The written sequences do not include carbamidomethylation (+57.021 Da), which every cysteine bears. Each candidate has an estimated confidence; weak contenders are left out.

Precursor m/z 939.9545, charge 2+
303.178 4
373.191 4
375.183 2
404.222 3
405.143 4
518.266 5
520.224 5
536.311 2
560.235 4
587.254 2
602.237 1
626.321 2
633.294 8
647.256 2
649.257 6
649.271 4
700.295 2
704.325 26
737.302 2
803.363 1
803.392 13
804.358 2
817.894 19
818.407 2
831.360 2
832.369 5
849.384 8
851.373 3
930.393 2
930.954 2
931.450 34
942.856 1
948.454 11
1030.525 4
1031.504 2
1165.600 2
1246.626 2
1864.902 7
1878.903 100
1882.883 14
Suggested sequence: MIQM(+15.99)ESLVQVADNTGAR [0.99]
PTMs: oxidation on M4
Theoretical neutral mass: 1877.8975 Da
Neutral mass: 1877.894 Da
Order taken from the database: M1-I2, S6-L7, G15-R17
Annotated peaks: {"1878.903": "p", "931.450": "y9", "704.325": "y7", "817.894": "y15++", "803.392": "y8", "948.454": "b8", "633.294": "y6", "849.384": "b7", "518.266": "y5", "832.369": "b7-NH3", "520.224": "b4", "405.143": "int. QM(+15.99)E", "373.191": "b3", "649.271": "b5", "303.178": "y3", "1030.525": "y10", "404.222": "y4", "1246.626": "b11", "831.360": "b7-H2O", "930.954": "p-H2O++"}

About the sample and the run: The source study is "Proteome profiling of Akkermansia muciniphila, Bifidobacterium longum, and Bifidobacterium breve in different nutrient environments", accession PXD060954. Taxonomy: Akkermansia muciniphila ATCC BAA-835. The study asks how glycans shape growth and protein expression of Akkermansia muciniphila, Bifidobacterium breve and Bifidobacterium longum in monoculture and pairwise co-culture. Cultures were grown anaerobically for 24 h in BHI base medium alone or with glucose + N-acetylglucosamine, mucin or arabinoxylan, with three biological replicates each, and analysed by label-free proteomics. Conditions of this sample: strain: ATCC BAA-835; treatment: monoculture; medium: BHI base medium; material: cell pellet; time: 24 h. Protein cleavage by trypsin. Which instrument? timsTOF Pro.